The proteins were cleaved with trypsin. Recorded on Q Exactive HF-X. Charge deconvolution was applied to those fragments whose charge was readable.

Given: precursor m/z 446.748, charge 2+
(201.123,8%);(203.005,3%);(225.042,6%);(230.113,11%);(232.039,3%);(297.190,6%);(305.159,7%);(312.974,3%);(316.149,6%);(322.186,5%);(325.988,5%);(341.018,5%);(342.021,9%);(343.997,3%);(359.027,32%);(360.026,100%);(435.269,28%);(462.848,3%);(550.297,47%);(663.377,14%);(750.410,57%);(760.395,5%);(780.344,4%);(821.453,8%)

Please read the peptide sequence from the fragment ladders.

A neutral mass of 891.481 Da follows from the precursor at m/z 446.748 with charge 2+.

y series (read from the C-terminus; start 19.018, water plus a proton):
y2 322.186: +303.168 = a gap that could be F + R
y3 435.269: +113.083 = L/I
y4 550.297: +115.028 = D
y5 663.377: +113.080 = L/I
y6 750.410: +87.033 = S
y7 821.453: +71.043 = A
Delta mass, final y ion to intact peptide (MH+): 71.04 = A

These steps get as far as AASLDL<303.168>, leaving the gaps open. Leu and Ile weigh the same, so both are written L.

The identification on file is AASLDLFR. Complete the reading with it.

303.168: FR, 303.170 by calculation
Its calculated mass is 891.481 Da, and the precursor gives 891.481.

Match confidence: secure
Assigned peaks: 201.123 int SL; 230.113 b3; 305.159 y2-NH3; 316.149 int SLD; 322.186 y2; 435.269 y3; 550.297 y4; 663.377 y5; 750.410 y6; 821.453 y7